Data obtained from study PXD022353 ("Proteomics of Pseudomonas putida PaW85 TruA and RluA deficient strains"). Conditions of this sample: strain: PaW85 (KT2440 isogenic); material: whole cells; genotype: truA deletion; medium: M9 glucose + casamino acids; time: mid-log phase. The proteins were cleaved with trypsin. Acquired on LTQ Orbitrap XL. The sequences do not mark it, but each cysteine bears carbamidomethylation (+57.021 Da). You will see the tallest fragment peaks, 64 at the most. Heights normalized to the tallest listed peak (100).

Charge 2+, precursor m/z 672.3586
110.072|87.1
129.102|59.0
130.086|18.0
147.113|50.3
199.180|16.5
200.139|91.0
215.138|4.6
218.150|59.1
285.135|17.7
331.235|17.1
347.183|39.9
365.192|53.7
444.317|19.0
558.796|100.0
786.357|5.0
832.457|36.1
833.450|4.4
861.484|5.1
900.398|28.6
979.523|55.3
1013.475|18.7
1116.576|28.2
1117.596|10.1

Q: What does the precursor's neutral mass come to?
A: A neutral mass of 1342.703 Da follows from (m/z − 1.00728) × 2.

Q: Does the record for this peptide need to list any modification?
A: No, none.

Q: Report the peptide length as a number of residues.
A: It has 11 residues.

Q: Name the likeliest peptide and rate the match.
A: NIHFSWDILAK
How sure: 0.99
Other candidates: none close

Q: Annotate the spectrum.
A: 147.113 y1, 218.150 y2, 331.235 y3, 444.317 y4, 832.457 y7, 979.523 y8, 1116.576 y9, 558.796 y9++, 365.192 b3, 900.398 b7, 1013.475 b8, 129.102 y1-H2O, 130.086 y1-NH3, 347.183 b3-H2O, 200.139 a2, 285.135 internal HF, 110.072 imm(H)

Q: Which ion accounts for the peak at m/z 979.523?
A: Identity of m/z 979.523: y8 - the last 8 residues (FSWDILAK), charge 1+.

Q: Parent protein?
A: DNA gyrase subunit B (gyrB, P13364), residues 180 to 190; number of other genes with the same peptide: 2.

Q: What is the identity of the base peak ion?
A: At m/z 558.796: y9++, corresponding to the last 9 residues (HFSWDILAK), charge 2+.

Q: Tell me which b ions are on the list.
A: b3, b7 and b8.